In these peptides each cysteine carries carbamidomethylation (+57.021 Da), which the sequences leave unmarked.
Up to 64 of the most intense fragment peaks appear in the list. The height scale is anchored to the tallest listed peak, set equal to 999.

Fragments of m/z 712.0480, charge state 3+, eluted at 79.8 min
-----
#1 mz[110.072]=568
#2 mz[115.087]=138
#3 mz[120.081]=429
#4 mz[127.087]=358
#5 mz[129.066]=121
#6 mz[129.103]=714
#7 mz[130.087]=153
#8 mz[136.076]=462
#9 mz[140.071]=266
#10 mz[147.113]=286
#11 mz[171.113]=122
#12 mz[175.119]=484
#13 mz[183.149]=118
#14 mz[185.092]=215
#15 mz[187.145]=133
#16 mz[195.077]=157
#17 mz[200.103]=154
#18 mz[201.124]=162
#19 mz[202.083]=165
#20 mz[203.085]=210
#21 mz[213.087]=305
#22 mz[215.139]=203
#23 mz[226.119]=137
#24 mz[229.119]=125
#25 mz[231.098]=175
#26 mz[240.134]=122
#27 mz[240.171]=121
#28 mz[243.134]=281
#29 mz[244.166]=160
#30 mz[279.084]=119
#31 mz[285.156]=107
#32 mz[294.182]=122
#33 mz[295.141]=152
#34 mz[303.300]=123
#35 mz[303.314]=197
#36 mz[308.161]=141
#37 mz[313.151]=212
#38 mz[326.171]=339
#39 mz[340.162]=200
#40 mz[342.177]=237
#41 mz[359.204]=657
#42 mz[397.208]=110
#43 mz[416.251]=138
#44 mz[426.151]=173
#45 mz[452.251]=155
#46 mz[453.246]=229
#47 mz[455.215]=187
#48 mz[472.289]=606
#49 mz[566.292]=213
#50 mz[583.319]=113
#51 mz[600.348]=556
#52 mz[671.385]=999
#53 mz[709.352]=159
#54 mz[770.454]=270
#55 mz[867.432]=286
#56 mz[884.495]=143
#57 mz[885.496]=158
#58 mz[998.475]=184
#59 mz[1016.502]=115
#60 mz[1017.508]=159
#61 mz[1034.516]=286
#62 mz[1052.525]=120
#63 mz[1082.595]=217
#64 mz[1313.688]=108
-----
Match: ETIELVHTEPTNVAQLPSR
Conf.: 99%
Mods: none
Molecular formula: C92H152N26O32
Error: +7.3 ppm
Share of listed intensity explained: 55%
Bonds covered: 9 of 18
Precursor neutral mass: 2133.122 Da
Stretches of unproven order: E1-T2, I3-E9, P10-T11, P17-S18
Fragment assignments:
-----
#1 mz[110.072]=568 Imm-H
#2 mz[115.087]=138 ?
#3 mz[120.081]=429 ?
#4 mz[127.087]=358 ?
#5 mz[129.066]=121 ?
#6 mz[129.103]=714 ?
#7 mz[130.087]=153 ?
#8 mz[136.076]=462 ?
#9 mz[140.071]=266 ?
#10 mz[147.113]=286 ?
#11 mz[171.113]=122 int(VA)
#12 mz[175.119]=484 y1
#13 mz[183.149]=118 ?
#14 mz[185.092]=215 int(PS)
#15 mz[187.145]=133 int(TI-CO)
#16 mz[195.077]=157 ?
#17 mz[200.103]=154 int(AQ)
#18 mz[201.124]=162 ?
#19 mz[202.083]=165 ?
#20 mz[203.085]=210 ?
#21 mz[213.087]=305 b2-H2O
#22 mz[215.139]=203 int(TI)
#23 mz[226.119]=137 ?
#24 mz[229.119]=125 ?
#25 mz[231.098]=175 b2
#26 mz[240.134]=122 ?
#27 mz[240.171]=121 ?
#28 mz[243.134]=281 int(IE)
#29 mz[244.166]=160 ?
#30 mz[279.084]=119 ?
#31 mz[285.156]=107 int(NVA)
#32 mz[294.182]=122 ?
#33 mz[295.141]=152 int(PTN-H2O)
#34 mz[303.300]=123 ?
#35 mz[303.314]=197 ?
#36 mz[308.161]=141 ?
#37 mz[313.151]=212 int(PTN)
#38 mz[326.171]=339 b3-H2O
#39 mz[340.162]=200 ?
#40 mz[342.177]=237 y3-NH3
#41 mz[359.204]=657 y3
#42 mz[397.208]=110 ?
#43 mz[416.251]=138 ?
#44 mz[426.151]=173 ?
#45 mz[452.251]=155 ?
#46 mz[453.246]=229 b8-H2O^2
#47 mz[455.215]=187 b4-H2O
#48 mz[472.289]=606 y4
#49 mz[566.292]=213 b10-H2O^2
#50 mz[583.319]=113 y5-NH3
#51 mz[600.348]=556 y5
#52 mz[671.385]=999 y6
#53 mz[709.352]=159 ?
#54 mz[770.454]=270 y7
#55 mz[867.432]=286 ?
#56 mz[884.495]=143 y8
#57 mz[885.496]=158 y8+i
#58 mz[998.475]=184 ?
#59 mz[1016.502]=115 ?
#60 mz[1017.508]=159 ?
#61 mz[1034.516]=286 b9-H2O
#62 mz[1052.525]=120 b9
#63 mz[1082.595]=217 y10
#64 mz[1313.688]=108 ?
-----

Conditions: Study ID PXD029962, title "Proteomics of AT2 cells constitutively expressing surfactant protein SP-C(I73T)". The sample is from Mus musculus. The sample: strain: C57BL/6J; material: isolated lung alveolar type 2 cells; genotype: Sftpc I73T knock-in (I73T/CreERT). enzyme=trypsin. Fragmentation: HCD; instrument: Q Exactive HF.